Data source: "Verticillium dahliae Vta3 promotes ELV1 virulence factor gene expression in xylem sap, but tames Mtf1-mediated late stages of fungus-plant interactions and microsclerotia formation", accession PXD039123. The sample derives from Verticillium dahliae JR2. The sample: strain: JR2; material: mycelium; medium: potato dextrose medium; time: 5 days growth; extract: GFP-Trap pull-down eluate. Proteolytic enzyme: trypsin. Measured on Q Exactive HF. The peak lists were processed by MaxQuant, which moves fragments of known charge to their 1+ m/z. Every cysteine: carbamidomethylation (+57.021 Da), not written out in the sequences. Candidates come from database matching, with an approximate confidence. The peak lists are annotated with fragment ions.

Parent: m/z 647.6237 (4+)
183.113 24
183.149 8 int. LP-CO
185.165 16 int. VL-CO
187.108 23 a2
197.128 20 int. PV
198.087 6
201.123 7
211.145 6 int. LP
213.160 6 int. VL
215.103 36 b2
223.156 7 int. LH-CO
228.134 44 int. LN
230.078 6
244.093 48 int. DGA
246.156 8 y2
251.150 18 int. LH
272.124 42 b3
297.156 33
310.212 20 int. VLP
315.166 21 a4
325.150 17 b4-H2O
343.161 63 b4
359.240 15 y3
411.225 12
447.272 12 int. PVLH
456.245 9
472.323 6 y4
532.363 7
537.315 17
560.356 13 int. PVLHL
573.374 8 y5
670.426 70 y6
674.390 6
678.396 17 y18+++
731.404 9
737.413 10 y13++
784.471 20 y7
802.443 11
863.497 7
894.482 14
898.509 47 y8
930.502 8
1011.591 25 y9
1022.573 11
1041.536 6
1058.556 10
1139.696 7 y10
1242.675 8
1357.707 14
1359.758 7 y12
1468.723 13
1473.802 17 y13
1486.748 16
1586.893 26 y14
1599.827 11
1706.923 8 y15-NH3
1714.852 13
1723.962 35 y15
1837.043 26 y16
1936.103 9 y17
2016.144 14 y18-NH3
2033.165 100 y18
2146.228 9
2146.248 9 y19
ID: VDGAVLPVLHLNGYKINNPTLLAR
Match probability: 0.99
Modified residues: none | Chemical formula: C118H195N33O32 | Calculated monoisotopic mass: 2586.4646 Da | Error: +0.4 ppm | Matched intensity: 76% | Cleavages seen: 20 of 23 | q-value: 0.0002 | Protein match: Phosphoketolase (BJF96_g5862, A0A2J8DGH6) | Taxon: Verticillium dahliae | Precursor neutral mass: 2586.466 Da | Order taken from the database: V1-D2, G13-Y14, A23-R24